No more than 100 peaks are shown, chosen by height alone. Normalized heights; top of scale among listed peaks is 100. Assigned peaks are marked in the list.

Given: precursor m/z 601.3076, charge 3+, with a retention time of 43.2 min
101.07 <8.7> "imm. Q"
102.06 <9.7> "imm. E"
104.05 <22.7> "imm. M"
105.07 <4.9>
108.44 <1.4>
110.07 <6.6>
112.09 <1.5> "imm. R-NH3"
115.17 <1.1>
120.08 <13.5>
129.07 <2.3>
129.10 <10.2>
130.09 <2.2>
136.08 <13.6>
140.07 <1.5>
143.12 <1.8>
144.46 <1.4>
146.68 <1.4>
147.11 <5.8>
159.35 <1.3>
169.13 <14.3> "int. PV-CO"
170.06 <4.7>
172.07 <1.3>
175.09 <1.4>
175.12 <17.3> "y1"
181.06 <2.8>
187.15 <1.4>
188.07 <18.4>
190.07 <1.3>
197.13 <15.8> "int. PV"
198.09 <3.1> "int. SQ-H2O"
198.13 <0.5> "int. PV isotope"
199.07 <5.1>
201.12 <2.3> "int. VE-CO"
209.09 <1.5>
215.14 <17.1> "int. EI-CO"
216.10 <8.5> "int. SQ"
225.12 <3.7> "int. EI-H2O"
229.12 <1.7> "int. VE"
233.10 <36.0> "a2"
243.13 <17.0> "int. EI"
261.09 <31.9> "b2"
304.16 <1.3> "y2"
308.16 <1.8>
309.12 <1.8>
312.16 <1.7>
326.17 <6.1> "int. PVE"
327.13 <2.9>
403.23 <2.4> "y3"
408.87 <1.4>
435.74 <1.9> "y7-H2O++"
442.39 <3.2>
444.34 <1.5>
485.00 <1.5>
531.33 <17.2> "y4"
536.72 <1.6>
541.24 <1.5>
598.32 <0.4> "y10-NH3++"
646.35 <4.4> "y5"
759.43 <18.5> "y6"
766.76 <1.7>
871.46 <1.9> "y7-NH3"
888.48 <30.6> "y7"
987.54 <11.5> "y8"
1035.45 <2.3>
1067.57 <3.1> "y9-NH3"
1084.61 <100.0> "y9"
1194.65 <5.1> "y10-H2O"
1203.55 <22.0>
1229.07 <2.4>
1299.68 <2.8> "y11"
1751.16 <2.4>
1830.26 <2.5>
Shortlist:
  MEIESQPVELDKVER (confidence 0.99)
Mods: none | Matched intensity: 72% | Backbone bonds with an ion: 11 of 14 | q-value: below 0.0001 | From protein: Chaperone protein ClpB (clpB, A0AAE6ITN5) | Protein positions: 403-417 | Measured neutral mass: 1800.901 Da | Residues whose order the peaks leave open: M1-E2, I3-E4, S5-Q6

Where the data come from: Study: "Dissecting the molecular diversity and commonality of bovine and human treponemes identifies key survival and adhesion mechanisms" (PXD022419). Conditions of this sample: material: cell pellet. Digestion of the proteins employed trypsin. Mass spectrometer: Q Exactive.